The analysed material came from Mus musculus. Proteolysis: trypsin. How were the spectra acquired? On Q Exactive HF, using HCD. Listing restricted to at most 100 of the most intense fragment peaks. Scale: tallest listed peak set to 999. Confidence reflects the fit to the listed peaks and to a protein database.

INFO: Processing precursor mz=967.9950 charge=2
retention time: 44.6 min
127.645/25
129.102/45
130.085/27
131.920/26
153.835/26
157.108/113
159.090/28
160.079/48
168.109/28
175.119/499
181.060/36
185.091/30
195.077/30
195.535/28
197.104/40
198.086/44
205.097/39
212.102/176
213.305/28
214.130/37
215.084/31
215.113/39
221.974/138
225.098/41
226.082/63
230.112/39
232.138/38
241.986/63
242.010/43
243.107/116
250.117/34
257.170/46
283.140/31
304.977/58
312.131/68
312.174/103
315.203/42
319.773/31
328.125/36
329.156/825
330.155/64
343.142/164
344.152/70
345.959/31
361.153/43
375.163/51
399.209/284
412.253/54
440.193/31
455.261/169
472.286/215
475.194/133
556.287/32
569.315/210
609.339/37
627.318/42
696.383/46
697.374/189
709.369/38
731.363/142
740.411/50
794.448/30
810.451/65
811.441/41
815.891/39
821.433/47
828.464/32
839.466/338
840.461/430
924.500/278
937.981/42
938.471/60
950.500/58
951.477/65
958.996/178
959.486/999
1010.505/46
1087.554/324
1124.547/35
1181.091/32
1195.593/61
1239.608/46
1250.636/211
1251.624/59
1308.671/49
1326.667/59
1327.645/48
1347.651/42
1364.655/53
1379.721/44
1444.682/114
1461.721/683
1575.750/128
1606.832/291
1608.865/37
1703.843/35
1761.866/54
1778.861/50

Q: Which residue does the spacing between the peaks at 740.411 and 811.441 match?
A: The gap equals 71.030 and corresponds to alanine (A), which has a residue mass of 71.037.

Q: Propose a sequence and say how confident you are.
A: RGDQVALANWQSHPSLR (near certain, 99%)

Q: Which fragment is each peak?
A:
157.108  y(1)-H2O
159.090  Imm-W
175.119  y(1)
197.104  b(2)-NH3
214.130  b(2)
312.131  b(3)-NH3
329.156  b(3)
412.253  int(QVAL)
440.193  b(4)-NH3
455.261  y(4)-NH3
472.286  y(4)
556.287  b(5)
609.339  y(5)
627.318  b(6)
696.383  y(6)
740.411  b(7)
811.441  b(8)
815.891  b(15)-NH3++
958.996  precursor-H2O++
959.486  precursor-NH3++
1010.505  y(8)
1124.547  y(9)
1195.593  y(10)
1239.608  b(11)
1308.671  y(11)
1326.667  b(12)
1379.721  y(12)
1606.832  y(14)
1703.843  y(15)-H2O
1761.866  y(16)-NH3
1778.861  y(16)